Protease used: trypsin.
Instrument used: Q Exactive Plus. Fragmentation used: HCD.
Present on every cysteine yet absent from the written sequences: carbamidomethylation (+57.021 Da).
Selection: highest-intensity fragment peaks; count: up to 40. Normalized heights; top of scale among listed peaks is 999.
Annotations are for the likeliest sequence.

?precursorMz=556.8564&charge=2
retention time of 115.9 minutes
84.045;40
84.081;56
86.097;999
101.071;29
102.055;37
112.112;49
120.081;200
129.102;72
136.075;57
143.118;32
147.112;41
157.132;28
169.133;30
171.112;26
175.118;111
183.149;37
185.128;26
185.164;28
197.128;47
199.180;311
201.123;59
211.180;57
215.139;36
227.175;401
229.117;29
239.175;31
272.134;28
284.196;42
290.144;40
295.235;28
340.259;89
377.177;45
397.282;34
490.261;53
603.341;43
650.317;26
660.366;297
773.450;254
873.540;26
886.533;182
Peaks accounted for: 175.118 is y(1) | 290.144 is y(2) | 377.177 is y(3) | 490.261 is y(4) | 603.341 is y(5) | 660.366 is y(6) | 773.450 is y(7) | 886.533 is y(8) | 227.175 is b(2) | 340.259 is b(3) | 272.134 is y(2)-H2O | 199.180 is a(2) | 143.118 is internal-LG-CO | 171.112 is internal-LG | 201.123 is internal-LS | 284.196 is internal-ILG | 397.282 is internal-LILG | 86.097 is immonium L/I
ID: ILILGLLSN[Deamidated]R, probability 98%
Precursor mass error: +1.6 ppm
Cleavages seen: 8 of 9
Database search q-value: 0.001
Precursor neutral mass: 1111.698 Da
Residues the ladder does not order: none